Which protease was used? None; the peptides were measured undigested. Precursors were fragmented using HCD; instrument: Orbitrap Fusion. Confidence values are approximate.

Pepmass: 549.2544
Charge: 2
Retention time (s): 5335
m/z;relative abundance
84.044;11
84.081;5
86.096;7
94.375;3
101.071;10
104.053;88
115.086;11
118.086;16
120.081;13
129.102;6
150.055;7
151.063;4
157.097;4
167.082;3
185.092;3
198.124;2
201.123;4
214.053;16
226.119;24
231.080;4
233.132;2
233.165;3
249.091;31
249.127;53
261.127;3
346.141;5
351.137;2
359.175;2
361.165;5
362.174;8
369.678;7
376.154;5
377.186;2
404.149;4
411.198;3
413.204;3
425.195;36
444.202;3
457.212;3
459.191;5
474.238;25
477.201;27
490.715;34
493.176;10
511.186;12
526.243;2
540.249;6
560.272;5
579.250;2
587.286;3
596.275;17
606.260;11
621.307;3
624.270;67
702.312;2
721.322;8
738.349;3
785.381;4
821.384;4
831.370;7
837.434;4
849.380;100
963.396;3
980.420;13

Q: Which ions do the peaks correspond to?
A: 118.09 is y1; 249.13 is y2; 377.19 is y3; 474.24 is y4; 621.31 is y5; 249.09 is b2; 362.17 is b3; 477.20 is b4; 624.27 is b5; 721.32 is b6; 849.38 is b7; 980.42 is b8; 359.18 is y3-18; 457.21 is y4-17; 185.09 is b2-64; 231.08 is b2-18; 413.20 is b4-64; 459.19 is b4-18; 560.27 is b5-64; 606.26 is b5-18; 785.38 is b7-64; 831.37 is b7-18; 963.40 is b8-17; 596.28 is a5; 821.38 is a7; 540.25 is precursor-18^2; 198.12 is PQ-28 internal; 226.12 is PQ internal; 233.13 is M[Oxidation]I-28 internal; 261.13 is M[Oxidation]I internal; 376.15 is M[Oxidation]ID internal; 84.04 is immonium Q-17; 86.10 is immonium L/I; 101.07 is immonium Q; 104.05 is immonium M; 120.08 is immonium F

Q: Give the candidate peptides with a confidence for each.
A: TM[Oxidation]IDFPQMV [99%]

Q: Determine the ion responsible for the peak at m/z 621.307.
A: Peak at m/z 621.307, assigned y5: the last 5 residues (FPQMV), charge 1+.

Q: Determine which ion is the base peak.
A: At m/z 849.380 the ion is b7, which denotes the first 7 residues (TMIDFPQ), charge 1+.

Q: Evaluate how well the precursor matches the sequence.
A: Referenced to the computed m/z of 549.2539, the error is +0.9 ppm.

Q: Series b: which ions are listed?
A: b2, b3, b4, b5, b6, b7 and b8.